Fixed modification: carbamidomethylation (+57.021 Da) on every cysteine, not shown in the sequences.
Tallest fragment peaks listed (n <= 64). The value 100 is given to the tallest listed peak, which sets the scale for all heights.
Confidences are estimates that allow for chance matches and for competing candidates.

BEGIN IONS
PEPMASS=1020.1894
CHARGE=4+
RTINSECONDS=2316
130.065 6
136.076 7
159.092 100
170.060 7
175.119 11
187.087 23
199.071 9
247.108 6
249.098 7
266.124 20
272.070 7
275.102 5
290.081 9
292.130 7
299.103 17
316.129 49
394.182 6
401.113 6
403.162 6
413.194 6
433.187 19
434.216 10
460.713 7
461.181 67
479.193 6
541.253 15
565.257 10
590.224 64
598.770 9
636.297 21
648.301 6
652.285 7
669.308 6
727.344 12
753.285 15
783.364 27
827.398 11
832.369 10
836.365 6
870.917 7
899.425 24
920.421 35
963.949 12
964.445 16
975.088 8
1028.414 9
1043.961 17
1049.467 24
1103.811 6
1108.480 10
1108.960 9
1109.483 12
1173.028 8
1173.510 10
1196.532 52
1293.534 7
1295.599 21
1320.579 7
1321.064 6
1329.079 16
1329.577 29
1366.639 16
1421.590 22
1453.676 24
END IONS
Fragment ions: 136.076 imm(Y); 159.092 imm(W); 175.119 y1+; 247.108 a2+; 266.124 internal-QH; 272.070 internal-EC-H2O; 275.102 b2+; 290.081 internal-EC; 292.130 internal-YQ; 316.129 internal-WE; 394.182 internal-QHQ; 413.194 internal-FQH; 433.187 a3+; 434.216 y3+; 460.713 y7++; 461.181 b3+; 479.193 internal-YWE; 541.253 internal-QFQH; 565.257 y4+; 590.224 b4+; 598.770 y9++; 636.297 y5+; 648.301 y10++; 727.344 y12++; 753.285 b5+; 783.364 y6+; 827.398 y14++; 870.917 y15++; 899.425 y16++; 920.421 y7+; 963.949 y17++; 964.445 y17++ iso1; 1028.414 b7+; 1043.961 y18++; 1049.467 y8+; 1108.480 y19++; 1196.532 y9+; 1293.534 b9+; 1295.599 y10+; 1329.079 y23++; 1329.577 y23++ iso1; 1366.639 y11+; 1421.590 b10+; 1453.676 y12+
Assignment: (-17.03)-QYWEYQFQHQPSQEECEGSSLSAVFEHFAMMQR (99%)
Modifications: cyclisation to pyroglutamate on the N-terminus
Precursor error: +2.3 ppm
Bonds covered: 24 of 32
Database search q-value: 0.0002
Organism: Homo sapiens
Precursor neutral mass: 4076.728 Da
Residues whose order the peaks leave open: Q1-Y2, Q6-F7, Q8-H9, P11-E14, S20-L21, M31-Q32

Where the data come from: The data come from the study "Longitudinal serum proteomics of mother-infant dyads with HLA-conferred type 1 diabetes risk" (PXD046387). The material is from Homo sapiens. The sample: material: serum; clinical group: HLA-conferred type 1 diabetes risk; time: time of delivery. Cleavage enzyme: trypsin. Measured on Q Exactive HF (HCD).